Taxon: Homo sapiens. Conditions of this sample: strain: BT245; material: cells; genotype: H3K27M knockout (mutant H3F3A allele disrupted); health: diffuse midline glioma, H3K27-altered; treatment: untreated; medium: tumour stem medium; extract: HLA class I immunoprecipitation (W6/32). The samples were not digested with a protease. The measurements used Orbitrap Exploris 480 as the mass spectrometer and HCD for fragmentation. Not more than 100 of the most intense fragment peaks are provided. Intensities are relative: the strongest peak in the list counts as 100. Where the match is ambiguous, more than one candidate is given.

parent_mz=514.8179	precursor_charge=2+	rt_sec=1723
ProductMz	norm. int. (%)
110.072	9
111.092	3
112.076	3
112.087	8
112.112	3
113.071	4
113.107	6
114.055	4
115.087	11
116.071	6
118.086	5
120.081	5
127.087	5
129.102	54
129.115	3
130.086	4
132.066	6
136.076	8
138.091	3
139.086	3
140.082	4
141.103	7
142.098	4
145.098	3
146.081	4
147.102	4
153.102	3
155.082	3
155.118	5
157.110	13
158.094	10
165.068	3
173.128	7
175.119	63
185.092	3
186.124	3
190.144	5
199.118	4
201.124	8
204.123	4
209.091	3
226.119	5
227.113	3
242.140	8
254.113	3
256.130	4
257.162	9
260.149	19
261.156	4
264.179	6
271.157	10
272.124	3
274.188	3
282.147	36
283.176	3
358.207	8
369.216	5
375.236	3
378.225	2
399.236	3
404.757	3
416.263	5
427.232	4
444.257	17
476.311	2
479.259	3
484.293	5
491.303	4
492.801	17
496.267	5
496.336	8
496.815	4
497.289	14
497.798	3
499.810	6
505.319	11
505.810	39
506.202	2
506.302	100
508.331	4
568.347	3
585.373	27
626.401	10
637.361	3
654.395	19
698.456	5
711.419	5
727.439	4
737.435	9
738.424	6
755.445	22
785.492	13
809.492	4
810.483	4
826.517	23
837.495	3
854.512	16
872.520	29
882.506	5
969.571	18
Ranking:
1. RSSIPITVR: 0.99
Modified residues: none | Formula: C44H81N15O13 | Calculated mass: 1027.6138 Da | Precursor mass error: +7.2 ppm | Measured neutral mass: 1027.621 Da | Stretches of unproven order: none
Ion assignments:
112.087  imm(R-NH3)
129.115  a1
157.110  y1-H2O
158.094  y1-NH3
173.128  int. SI-CO
175.119  y1
201.124  int. SI
227.113  b2-NH3
257.162  y2-NH3
271.157  b5 2+
274.188  y2
358.207  y3-NH3
369.216  b7-H2O 2+
375.236  y3
378.225  b7 2+
416.263  a4
427.232  b4-NH3
444.257  b4
505.810  p-H2O 2+
506.302  p-NH3 2+
568.347  y5-NH3
585.373  y5
626.401  a6
654.395  b6
698.456  y6
737.435  b7-H2O
755.445  b7
785.492  y7
826.517  a8
854.512  b8
872.520  y8